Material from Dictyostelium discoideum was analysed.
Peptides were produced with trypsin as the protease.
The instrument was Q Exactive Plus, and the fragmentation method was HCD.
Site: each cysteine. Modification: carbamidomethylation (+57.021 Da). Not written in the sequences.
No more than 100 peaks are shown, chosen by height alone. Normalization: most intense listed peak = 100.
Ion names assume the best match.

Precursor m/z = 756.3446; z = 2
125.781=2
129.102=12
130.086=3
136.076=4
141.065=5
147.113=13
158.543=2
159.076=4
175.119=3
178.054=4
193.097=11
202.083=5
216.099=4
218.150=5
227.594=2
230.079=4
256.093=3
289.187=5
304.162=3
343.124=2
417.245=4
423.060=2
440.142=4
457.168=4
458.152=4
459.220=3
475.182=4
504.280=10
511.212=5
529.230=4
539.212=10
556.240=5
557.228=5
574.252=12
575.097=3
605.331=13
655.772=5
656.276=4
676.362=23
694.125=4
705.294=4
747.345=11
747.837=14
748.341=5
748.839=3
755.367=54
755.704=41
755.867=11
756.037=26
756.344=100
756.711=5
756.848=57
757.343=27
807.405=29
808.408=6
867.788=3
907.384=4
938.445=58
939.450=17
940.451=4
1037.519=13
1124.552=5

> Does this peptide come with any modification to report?
No.

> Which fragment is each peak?
129.102	y1-H2O
130.086	y1-NH3
141.065	b2-H2O
147.113	y1
159.076	b2
202.083	internal NS
216.099	internal SQ
218.150	y2
230.079	internal DN
256.093	b3-H2O
289.187	y3
417.245	y4
457.168	b5-H2O
458.152	b5-NH3
475.182	b5
504.280	y5
556.240	b6-H2O
557.228	b6-NH3
574.252	b6
605.331	y6
676.362	y7
705.294	b7
747.345	precursor-H2O(2+)
747.837	precursor-NH3(2+)
748.341	precursor-NH3(2+) iso1
748.839	precursor-NH3(2+) iso2
756.344	precursor(2+)
756.848	precursor(2+) iso1
757.343	precursor(2+) iso2
807.405	y8
808.408	y8 iso1
907.384	b9
938.445	y9
939.450	y9 iso1
940.451	y9 iso2
1037.519	y10
1124.552	y11

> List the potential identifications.
1. GTDNSVMMATSQAAK, probability 99%